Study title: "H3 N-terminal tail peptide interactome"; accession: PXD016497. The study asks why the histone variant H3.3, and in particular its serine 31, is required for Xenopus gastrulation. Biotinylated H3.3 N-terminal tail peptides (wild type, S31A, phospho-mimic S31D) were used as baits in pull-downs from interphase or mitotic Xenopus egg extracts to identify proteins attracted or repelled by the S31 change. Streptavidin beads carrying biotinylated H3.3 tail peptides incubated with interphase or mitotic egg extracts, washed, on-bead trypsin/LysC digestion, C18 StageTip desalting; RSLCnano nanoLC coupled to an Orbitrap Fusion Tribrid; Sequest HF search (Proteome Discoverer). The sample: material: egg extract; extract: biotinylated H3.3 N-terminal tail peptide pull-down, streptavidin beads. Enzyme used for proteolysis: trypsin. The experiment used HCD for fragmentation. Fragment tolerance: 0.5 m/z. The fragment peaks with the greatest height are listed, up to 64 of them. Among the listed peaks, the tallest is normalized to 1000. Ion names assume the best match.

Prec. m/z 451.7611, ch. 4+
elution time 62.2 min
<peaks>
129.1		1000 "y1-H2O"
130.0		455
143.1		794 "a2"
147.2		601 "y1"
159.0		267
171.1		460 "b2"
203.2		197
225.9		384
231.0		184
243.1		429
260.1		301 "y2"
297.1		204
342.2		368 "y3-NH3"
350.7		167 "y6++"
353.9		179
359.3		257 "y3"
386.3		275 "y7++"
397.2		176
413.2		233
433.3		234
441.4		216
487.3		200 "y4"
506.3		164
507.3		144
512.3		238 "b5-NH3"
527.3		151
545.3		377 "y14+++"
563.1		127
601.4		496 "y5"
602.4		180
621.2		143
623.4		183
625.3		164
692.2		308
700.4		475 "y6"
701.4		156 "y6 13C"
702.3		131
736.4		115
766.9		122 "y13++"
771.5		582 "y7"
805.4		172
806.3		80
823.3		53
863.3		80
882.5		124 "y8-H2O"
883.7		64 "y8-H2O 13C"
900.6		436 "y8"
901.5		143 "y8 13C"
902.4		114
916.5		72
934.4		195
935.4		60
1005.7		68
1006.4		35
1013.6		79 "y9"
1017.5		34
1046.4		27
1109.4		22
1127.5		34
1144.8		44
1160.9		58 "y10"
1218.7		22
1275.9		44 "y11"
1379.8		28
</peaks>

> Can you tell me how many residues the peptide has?
Its length is 16 residues.

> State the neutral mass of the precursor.
Neutral mass: 1803.015 Da; formula: (m/z − 1.00728) × 4.

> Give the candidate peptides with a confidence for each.
VATEKDFLEAVNKVIK
Certainty: 0.99

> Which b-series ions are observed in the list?
b2.

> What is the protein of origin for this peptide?
26S proteasome regulatory subunit 7 (psmc2, P46472), residues 403 to 418 (not unique: other genes encoding it, 1).